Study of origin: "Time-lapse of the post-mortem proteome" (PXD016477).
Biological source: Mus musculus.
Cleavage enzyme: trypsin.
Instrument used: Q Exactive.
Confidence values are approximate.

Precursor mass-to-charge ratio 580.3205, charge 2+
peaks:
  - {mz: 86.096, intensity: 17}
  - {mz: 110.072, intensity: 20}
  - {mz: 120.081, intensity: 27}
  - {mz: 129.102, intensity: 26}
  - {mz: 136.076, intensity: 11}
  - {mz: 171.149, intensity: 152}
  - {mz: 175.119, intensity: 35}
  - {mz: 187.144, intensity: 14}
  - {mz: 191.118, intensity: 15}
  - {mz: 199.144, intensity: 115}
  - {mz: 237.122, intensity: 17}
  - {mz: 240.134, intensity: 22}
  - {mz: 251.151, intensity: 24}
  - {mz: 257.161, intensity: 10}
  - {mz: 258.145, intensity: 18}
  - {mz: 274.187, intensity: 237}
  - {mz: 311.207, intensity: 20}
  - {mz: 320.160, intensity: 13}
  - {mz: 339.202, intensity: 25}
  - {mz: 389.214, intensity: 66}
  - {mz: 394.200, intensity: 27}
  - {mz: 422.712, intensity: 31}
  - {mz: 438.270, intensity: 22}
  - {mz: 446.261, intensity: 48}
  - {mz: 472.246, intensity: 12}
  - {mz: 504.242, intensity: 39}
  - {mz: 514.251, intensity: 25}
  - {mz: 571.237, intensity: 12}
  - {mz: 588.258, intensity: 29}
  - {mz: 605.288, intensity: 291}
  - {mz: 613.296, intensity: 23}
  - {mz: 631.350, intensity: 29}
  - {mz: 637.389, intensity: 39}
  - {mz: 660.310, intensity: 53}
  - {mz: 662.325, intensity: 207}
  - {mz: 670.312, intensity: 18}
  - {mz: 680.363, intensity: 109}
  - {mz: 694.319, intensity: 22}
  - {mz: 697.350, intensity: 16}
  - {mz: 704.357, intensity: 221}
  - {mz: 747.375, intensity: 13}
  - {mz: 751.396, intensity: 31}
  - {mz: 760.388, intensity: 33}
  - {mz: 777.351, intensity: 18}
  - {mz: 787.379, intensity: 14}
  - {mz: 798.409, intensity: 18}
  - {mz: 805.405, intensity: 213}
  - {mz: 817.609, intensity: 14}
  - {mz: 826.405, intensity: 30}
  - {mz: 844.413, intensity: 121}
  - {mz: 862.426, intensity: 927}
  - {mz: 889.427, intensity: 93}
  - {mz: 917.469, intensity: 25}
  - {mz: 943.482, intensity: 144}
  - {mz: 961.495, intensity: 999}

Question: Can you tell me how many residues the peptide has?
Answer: The peptide is 11 residues long.

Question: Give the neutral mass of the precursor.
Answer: 1158.626 Da, obtained as 2 × (m/z − 1.00728).

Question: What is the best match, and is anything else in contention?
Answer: VVVGTVTDDVR
Confidence in the match: 99%

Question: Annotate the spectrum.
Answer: 171.149 a(2), 175.119 y(1), 199.144 b(2), 240.134 int VGT-H2O, 257.161 y(2)-NH3, 258.145 int VGT, 274.187 y(2), 389.214 y(3), 394.200 y(7)-H2O^2+, 422.712 y(8)-H2O^2+, 438.270 b(5)-H2O, 472.246 y(9)-H2O^2+, 504.242 y(4), 588.258 y(5)-NH3, 605.288 y(5), 704.357 y(6), 805.405 y(7), 844.413 y(8)-H2O, 862.426 y(8), 943.482 y(9)-H2O, 961.495 y(9)

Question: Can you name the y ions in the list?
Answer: y1, y2, y3, y4, y5, y6, y7, y8 and y9.

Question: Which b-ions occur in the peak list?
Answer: b2.

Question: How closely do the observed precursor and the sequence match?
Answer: The expected m/z is 580.3195, making the error +1.7 ppm.